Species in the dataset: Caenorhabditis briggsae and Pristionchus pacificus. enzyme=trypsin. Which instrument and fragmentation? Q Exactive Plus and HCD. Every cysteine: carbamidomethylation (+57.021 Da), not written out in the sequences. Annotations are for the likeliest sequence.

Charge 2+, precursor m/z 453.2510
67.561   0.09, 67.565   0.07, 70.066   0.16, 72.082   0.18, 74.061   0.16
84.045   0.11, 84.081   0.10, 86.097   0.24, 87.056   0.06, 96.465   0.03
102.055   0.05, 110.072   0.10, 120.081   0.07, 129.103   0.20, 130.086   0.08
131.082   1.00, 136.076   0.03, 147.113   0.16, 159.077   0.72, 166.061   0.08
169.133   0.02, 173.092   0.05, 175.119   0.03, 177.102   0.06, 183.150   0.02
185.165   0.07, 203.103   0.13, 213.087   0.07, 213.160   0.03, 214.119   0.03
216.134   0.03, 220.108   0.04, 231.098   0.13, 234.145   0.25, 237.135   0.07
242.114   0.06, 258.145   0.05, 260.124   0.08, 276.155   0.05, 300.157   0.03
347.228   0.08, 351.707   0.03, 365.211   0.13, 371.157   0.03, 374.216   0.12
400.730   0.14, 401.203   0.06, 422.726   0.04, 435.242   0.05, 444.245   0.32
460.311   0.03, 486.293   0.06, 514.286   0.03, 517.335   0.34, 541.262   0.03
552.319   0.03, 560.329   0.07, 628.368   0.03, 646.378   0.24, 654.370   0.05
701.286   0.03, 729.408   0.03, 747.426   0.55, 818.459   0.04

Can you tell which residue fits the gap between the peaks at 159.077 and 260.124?
The difference is 101.047, which corresponds to threonine (T), residue mass 101.048.

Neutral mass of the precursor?
Applying (m/z − 1.00728) × 2 yields 904.487 Da.

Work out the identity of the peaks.
y1 +K 147.113, y2 +S 234.145, y3 +I 347.228, y4 +L 460.311, y5 +G 517.335, y6 +E 646.378, y7 +T 747.426, y7^2 374.216, y8 +A 818.459, b2 +SA 159.077, b3 +T 260.124, y1-H2O 129.103, y1-NH3 130.086, y2-H2O 216.134, y6-H2O 628.368, y7-H2O 729.408, y7-H2O^2 365.211, y8-H2O^2 400.730, b3-H2O 242.114, b4-H2O 371.157, b6-H2O 541.262, a2 131.082, prec-H2O^2 444.245, internal AT 173.092, internal TE-CO 203.103, internal TE-H2O 213.087, internal TE 231.098, internal EGL 300.157, internal TEGL 401.203, imm T 74.061, imm E-H2O 84.045, imm K-NH3 84.081, imm L/I 86.097, imm E 102.055

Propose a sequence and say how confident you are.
{"SATEGLISK": "secure"}